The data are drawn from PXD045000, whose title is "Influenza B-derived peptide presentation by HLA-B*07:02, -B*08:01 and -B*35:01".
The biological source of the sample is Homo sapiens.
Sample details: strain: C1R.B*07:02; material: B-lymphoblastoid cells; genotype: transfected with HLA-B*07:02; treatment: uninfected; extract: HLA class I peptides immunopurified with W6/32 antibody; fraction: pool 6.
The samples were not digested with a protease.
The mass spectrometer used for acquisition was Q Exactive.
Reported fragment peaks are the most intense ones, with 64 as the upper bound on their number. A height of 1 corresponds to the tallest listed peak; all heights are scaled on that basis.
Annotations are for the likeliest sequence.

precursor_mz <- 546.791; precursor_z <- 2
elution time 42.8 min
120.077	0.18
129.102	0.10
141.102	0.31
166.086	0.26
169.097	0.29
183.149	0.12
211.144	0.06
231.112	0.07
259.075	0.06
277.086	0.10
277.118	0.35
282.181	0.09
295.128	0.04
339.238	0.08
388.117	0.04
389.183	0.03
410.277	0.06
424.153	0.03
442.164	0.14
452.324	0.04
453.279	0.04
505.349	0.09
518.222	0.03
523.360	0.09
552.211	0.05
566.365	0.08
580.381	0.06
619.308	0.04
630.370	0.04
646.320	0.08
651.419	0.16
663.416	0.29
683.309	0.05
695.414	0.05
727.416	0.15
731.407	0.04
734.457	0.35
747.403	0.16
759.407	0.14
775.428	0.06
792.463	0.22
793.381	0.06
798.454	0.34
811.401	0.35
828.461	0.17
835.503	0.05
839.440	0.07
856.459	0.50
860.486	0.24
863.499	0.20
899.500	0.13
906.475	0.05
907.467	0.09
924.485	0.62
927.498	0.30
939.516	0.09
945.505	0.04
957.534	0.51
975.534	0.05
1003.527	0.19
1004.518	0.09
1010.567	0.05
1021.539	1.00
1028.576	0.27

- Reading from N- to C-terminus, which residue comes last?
  That is phenylalanine (F).

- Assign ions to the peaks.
  a2 (141.102); y1 (166.086); b2 (169.097); internal-PL-CO (183.149); internal-PL (211.144); internal-M[Oxidation]E-H2O (259.075); internal-M[Oxidation]E (277.086); y2-H2O (277.118); b3 (282.181); y2 (295.128); internal-PLK (339.238); internal-LQM[Oxidation] (389.183); b4 (410.277); y3-H2O (424.153); y3 (442.164); internal-PLKL (452.324); b5-H2O (505.349); b5 (523.360); y4-H2O (552.211); internal-PLKLQ (580.381); y5-CH4SO (619.308); b6 (651.419); y5 (683.309); internal-PLKLQM[Oxidation] (727.416); b7-CH4SO (734.457); y6-CH4SO (747.403); b7 (798.454); y6 (811.401); y7-CH4SO (860.486); b8-CH4SO (863.499); a8 (899.500); y7-H2O (906.475); y7-NH3 (907.467); y7 (924.485); b8 (927.498); y8-CH4SO (957.534); y8-H2O (1003.527); y8-NH3 (1004.518); y8 (1021.539)

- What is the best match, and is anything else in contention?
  {"APLKLQM[Oxidation]EF": 0.99}